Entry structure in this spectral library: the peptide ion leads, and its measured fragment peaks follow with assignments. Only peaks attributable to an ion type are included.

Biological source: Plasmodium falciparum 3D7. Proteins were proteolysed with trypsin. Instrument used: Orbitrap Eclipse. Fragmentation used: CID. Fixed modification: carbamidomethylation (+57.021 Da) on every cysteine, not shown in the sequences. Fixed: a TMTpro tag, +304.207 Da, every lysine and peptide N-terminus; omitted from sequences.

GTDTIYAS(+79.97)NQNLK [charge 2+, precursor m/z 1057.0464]
• 451.320 → 53 y1,
• 560.300 → 10 b3-H2O,
• 564.404 → 18 y2,
• 578.311 → 100 b3,
• 661.349 → 9 b4-H2O,
• 678.447 → 21 y3,
• 679.358 → 33 b4,
• 764.448 → 15 a5,
• 774.433 → 20 b5-H2O,
• 792.443 → 90 b5,
• 806.506 → 10 y4,
• 920.548 → 35 y5,
• 927.511 → 9 a6,
• 937.496 → 14 b6-H2O,
• 955.506 → 84 b6,
• 989.570 → 40 y6-H3PO4,
• 1026.542 → 37 b7,
• 1060.607 → 56 y7-H3PO4,
• 1087.548 → 10 y6,
• 1095.566 → 32 b8-H3PO4,
• 1158.586 → 9 y7,
• 1209.607 → 15 b9-H3PO4,
• 1223.671 → 94 y8-H3PO4,
• 1321.648 → 23 y8,
• 1336.755 → 15 y9-H3PO4,
• 1337.667 → 9 b10-H3PO4,
• 1437.802 → 75 y10-H3PO4,
• 1451.709 → 16 b11-H3PO4,
• 1535.782 → 28 y10,
• 1549.681 → 8 b11,
• 1564.792 → 40 b12-H3PO4,
• 1662.767 → 17 b12
Probability correct: 99%

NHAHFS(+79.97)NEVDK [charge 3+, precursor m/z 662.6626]
• 382.710 → 48 b4^2,
• 419.258 → 13 b1,
• 451.320 → 81 y1,
• 456.244 → 34 b5^2,
• 490.754 → 31 b6-H3PO4^2,
• 547.776 → 21 b7-H3PO4^2,
• 556.317 → 39 b2,
• 562.799 → 18 y7-H3PO4^2,
• 566.347 → 100 y2,
• 599.359 → 23 a3,
• 610.330 → 11 b3-NH3,
• 612.297 → 55 b8-H3PO4^2,
• 612.799 → 71 b8-H3PO4^2 isotope,
• 665.415 → 16 y3,
• 710.824 → 31 b9^2,
• 711.324 → 38 b9^2 isotope,
• 719.345 → 21 b10-H3PO4^2,
• 764.413 → 35 b4,
• 768.333 → 14 b10^2,
• 768.837 → 25 b10^2 isotope,
• 776.447 → 14 y4-H2O,
• 794.456 → 15 y4,
• 908.501 → 20 y5,
• 977.522 → 37 y6-H3PO4,
• 1124.591 → 19 y7-H3PO4,
• 1125.593 → 21 y7-H3PO4 isotope
Probability correct: 99%

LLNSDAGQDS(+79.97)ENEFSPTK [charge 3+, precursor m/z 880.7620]
• 325.214 → 7 y3^2,
• 368.730 → 4 y4^2,
• 418.299 → 7 b1,
• 451.320 → 18 y1,
• 531.383 → 8 b2,
• 552.368 → 6 y2,
• 631.410 → 5 y3-H2O,
• 645.425 → 8 b3,
• 649.421 → 100 y3,
• 718.442 → 3 y4-H2O,
• 732.458 → 4 b4,
• 736.453 → 64 y4,
• 861.875 → 4 y12^2,
• 862.376 → 7 y12^2 isotope,
• 865.511 → 3 y5-H2O,
• 918.521 → 18 b6,
• 975.540 → 3 b7,
• 1012.560 → 3 y6,
• 1103.601 → 14 b8,
• 1218.626 → 5 b9,
• 1416.688 → 3 b11-H3PO4,
• 1417.693 → 3 b11-H3PO4 isotope,
• 1514.667 → 4 b11
Probability correct: 99%

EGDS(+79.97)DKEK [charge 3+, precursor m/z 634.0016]
• 305.215 → 6 whole tag,
• 434.258 → 15 b1,
• 451.321 → 17 y1,
• 497.832 → 4 y3-H2O^2,
• 506.837 → 100 y3^2,
• 562.353 → 3 y2-H2O,
• 564.351 → 32 y4^2,
• 580.364 → 9 y2,
• 601.344 → 4 precursor-H3PO4^3,
• 601.678 → 6 precursor-H3PO4^3 isotope,
• 606.307 → 30 b3,
• 611.834 → 4 b6-H3PO4^2,
• 647.851 → 20 y5^2,
• 660.823 → 6 b6^2,
• 675.328 → 13 b4-H3PO4,
• 676.354 → 11 b7-H3PO4^2,
• 684.885 → 16 y7-H3PO4^2,
• 725.344 → 13 b7^2,
• 733.874 → 10 y7^2,
• 790.356 → 32 b5-H3PO4,
• 888.333 → 21 b5
Probability correct: 99%